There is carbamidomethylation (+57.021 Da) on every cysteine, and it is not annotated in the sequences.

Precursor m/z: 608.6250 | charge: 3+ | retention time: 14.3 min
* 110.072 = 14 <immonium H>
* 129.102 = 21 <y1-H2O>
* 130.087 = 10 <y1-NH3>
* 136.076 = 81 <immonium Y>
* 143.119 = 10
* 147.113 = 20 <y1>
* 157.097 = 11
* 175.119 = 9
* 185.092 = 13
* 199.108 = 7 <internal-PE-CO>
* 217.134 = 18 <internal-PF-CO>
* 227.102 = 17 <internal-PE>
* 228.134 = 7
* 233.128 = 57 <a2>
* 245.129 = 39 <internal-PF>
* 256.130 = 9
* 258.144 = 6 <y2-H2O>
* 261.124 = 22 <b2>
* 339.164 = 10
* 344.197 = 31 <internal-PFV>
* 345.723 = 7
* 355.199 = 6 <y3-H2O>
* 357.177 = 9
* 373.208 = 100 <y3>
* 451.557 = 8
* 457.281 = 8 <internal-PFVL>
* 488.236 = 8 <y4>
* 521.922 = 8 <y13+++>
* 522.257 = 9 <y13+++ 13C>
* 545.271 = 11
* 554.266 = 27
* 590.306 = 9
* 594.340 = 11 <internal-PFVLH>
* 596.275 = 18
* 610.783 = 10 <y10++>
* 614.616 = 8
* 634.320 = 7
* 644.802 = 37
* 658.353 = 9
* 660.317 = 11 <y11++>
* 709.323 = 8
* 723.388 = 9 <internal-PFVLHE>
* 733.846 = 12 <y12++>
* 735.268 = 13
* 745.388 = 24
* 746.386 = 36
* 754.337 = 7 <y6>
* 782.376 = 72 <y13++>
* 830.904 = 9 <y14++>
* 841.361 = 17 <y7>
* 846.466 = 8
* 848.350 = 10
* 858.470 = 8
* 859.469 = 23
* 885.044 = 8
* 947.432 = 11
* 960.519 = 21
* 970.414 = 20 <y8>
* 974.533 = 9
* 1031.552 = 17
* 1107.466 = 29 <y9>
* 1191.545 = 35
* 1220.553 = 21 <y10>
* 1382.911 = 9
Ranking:
1) YPPFVLHESHEDPEK 0.99
Monoisotopic mass: 1822.8526 Da; Precursor error: +0.3 ppm; Explained intensity: 61%; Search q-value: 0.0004; Species: Saccharomyces cerevisiae; Order taken from the database: H10-E11, P13-E14

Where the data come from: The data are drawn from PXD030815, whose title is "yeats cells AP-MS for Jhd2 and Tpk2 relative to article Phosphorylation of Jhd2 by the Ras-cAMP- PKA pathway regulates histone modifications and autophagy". The sample comes from Saccharomyces cerevisiae. Yeast grown in YPD to OD600 1.0; bead-beater lysis; anti-FLAG or IgG bead pull-down of tagged bait; on-bead reduction, alkylation, trypsin digestion; C18 desalting; nanoLC (PepMap C18, 70 min gradient) on Q Exactive HF, DDA; Proteome Discoverer search with phosphosites. Sample conditions: material: affinity-purified protein complexes from cell lysate; medium: YPD rich medium; time: grown to OD600 1.0; extract: anti-FLAG or IgG bead affinity purification, on-bead trypsin digest. Digested with trypsin. Instrument: Q Exactive HF, HCD.